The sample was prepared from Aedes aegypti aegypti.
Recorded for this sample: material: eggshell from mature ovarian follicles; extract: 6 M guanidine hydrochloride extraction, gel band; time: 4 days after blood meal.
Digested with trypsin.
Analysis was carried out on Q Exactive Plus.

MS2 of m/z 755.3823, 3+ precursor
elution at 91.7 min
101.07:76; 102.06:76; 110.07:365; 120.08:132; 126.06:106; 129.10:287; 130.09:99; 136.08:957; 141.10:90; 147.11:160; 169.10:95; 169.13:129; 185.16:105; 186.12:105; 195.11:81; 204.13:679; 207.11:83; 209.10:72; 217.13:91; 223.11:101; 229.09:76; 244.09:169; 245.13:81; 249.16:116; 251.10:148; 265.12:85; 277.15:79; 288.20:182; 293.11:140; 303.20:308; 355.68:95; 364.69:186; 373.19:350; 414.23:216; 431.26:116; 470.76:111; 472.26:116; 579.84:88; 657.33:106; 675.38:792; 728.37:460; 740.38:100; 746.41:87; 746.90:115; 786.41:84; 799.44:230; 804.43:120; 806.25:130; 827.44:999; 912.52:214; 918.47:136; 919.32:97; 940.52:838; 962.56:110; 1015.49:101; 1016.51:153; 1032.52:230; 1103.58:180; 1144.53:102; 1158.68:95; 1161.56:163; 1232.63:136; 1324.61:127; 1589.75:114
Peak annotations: y1 at 147.11; y2 at 204.13; y3 at 303.20; y4 at 431.26; y6 at 675.38; y7 at 804.43; y8 at 918.47; y9 at 1032.52; y10 at 1161.56; y11 at 1324.61; b6 at 657.33; b7 at 728.37; b7^2 at 364.69; b8 at 827.44; b8^2 at 414.23; b9 at 940.52; b9^2 at 470.76; b10 at 1103.58; b11 at 1232.63; b14 at 1589.75; y1-H2O at 129.10; y1-NH3 at 130.09; y2-H2O at 186.12; y7-H2O at 786.41; y9-NH3 at 1015.49; y10-NH3 at 1144.53; b7-H2O^2 at 355.68; a8 at 799.44; a9 at 912.52; int. PF-CO at 217.13; int. NN at 229.09; int. EN at 244.09; int. PF at 245.13; int. LY-CO at 249.16; int. YE-CO at 265.12; int. LY at 277.15; int. YE at 293.11; int. PFQ at 373.19; int. PFQV at 472.26; Q immonium at 101.07; E immonium at 102.06; F immonium at 120.08; Y immonium at 136.08
Best candidate: TSRPNTAVLYENNEPFQVGK
P(correct): 0.99
Competing matches: none in contention
Error: +0.8 ppm
Backbone bonds with an ion: 13 of 19
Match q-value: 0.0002
Source protein: transketolase (AaeL_AAEL004434, A0A1S4F7W7)
Protein's organism: Aedes aegypti
Observed mass: 2263.125 Da
Order not fixed by the main ion series: T1-T6, P15-F16